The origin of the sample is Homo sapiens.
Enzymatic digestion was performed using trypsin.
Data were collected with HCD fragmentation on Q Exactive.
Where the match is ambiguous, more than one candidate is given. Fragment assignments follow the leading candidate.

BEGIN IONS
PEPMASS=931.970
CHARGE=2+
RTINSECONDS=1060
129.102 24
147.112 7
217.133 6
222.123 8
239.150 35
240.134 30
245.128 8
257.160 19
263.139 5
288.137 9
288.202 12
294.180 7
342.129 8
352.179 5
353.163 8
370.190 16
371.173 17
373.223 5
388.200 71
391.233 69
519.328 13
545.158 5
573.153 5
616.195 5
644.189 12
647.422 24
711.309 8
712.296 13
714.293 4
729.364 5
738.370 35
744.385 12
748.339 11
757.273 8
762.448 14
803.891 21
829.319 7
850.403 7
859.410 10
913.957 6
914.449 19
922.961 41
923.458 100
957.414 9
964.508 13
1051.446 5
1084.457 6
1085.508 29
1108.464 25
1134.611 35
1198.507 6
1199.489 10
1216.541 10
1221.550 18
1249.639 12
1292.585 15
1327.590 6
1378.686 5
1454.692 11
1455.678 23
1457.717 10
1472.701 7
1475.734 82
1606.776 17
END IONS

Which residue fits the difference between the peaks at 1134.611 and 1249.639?
Gap: 115.028 | Match: aspartate (D) | Residue mass: 115.027

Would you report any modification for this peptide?
No, there is none to report.

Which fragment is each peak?
mz,ion
147.112,y(1)
294.180,y(2)
391.233,y(3)
519.328,y(4)
647.422,y(5)
762.448,y(6)
964.508,y(8)
1134.611,y(10)
1249.639,y(11)
1378.686,y(12)
1475.734,y(13)
738.370,y(13)++
1606.776,y(14)
803.891,y(14)++
257.160,b(2)
388.200,b(3)
1472.701,b(13)
129.102,y(1)-H2O
373.223,y(3)-H2O
1457.717,y(13)-H2O
729.364,y(13)-H2O++
239.150,b(2)-H2O
240.134,b(2)-NH3
370.190,b(3)-H2O
371.173,b(3)-NH3
711.309,b(6)-H2O
712.296,b(6)-NH3
1084.457,b(10)-NH3
1198.507,b(11)-H2O
1199.489,b(11)-NH3
1327.590,b(12)-NH3
1454.692,b(13)-H2O
1455.678,b(13)-NH3
850.403,b(15)-NH3++
922.961,p-H2O++
923.458,p-NH3++
217.133,PF-CO internal
245.128,PF internal
342.129,PED internal

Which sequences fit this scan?
QKMPEDGLSDDKKPFK
Reliability: confident, 99%
Also possible: -

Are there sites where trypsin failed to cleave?
missed=2; after K2 and K12.

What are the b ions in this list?
b2, b3 and b13.